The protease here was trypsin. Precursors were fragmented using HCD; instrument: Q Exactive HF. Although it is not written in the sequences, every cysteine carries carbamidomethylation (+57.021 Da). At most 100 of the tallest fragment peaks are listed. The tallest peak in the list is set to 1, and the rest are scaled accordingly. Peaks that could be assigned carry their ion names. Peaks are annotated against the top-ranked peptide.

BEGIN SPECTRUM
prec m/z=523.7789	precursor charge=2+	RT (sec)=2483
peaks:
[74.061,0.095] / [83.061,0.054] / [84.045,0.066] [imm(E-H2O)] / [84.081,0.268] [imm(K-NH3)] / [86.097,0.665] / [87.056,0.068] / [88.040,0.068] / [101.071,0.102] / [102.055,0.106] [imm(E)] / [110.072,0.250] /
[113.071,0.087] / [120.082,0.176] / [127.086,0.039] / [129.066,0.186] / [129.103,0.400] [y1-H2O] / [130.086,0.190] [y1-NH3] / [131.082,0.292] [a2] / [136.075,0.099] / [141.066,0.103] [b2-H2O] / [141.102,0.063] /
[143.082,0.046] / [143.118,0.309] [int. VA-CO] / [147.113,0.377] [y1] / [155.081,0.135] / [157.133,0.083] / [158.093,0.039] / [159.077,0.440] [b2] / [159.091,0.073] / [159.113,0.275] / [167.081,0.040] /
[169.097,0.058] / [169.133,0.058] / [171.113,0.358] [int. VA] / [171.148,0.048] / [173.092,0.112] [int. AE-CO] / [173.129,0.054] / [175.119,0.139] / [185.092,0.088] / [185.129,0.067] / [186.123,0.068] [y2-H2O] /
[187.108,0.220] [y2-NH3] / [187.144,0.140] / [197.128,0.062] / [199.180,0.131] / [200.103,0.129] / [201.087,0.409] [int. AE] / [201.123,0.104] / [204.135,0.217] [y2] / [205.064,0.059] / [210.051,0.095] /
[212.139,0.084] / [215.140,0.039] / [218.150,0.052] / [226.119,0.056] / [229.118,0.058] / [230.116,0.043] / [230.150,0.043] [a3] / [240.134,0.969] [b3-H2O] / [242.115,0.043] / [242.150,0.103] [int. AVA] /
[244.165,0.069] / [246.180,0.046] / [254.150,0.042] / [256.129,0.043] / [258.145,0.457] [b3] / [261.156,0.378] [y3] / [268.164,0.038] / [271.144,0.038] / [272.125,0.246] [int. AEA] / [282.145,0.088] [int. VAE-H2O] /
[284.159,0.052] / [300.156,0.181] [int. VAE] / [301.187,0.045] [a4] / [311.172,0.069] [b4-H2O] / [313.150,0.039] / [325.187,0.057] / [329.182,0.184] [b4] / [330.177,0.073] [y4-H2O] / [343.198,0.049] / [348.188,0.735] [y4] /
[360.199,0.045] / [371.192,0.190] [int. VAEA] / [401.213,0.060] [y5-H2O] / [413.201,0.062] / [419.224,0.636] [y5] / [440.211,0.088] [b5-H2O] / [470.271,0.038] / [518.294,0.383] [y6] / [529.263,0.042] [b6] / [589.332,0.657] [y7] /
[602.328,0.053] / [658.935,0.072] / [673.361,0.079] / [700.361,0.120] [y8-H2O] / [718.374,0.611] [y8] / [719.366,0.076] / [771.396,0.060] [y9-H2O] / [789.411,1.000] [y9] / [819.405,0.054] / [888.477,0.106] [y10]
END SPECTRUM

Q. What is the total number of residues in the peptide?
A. Residues: 12.

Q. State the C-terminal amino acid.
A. K (lysine).

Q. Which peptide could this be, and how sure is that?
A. ASVAEAVASGGK - almost certain

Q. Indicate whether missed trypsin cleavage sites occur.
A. No site was missed.

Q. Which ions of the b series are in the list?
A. b2, b3, b4 and b6.

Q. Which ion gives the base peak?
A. m/z 789.411 corresponds to y9, i.e. the last 9 residues (AEAVASGGK), charge 1+.